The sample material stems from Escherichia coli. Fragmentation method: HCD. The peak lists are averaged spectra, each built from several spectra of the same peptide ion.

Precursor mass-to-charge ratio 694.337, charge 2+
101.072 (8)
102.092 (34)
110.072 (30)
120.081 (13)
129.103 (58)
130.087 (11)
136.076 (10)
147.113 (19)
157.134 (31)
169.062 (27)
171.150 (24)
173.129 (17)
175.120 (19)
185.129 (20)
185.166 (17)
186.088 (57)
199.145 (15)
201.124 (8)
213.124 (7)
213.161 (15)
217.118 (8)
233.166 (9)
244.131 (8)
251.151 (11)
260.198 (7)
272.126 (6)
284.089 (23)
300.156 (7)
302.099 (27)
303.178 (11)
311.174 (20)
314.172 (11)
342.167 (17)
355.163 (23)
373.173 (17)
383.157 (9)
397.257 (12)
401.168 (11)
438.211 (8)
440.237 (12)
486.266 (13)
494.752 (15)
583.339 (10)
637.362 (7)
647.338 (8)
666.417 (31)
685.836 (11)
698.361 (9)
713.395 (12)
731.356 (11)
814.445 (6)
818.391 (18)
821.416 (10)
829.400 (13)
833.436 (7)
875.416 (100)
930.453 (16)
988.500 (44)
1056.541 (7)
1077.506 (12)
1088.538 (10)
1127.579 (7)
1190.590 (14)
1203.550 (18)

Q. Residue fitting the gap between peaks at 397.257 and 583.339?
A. The peaks are 186.082 apart, matching tryptophan (W) with residue mass 186.079.

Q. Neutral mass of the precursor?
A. 1386.659 Da, which is the difference m/z − 1.00728 multiplied by 2.

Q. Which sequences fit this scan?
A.
#1 LADGTTMDWHLK (confidence 0.99)

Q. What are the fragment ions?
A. imm. H at 110.07; y1-H2O at 129.10; y1-NH3 at 130.09; y1 at 147.11; a2 at 157.13; b2 at 185.13; y2 at 260.20; b3 at 300.16; y3 at 397.26; y4 at 583.34; y5 at 698.36; y6 at 829.40; y7 at 930.45; y10 at 1203.55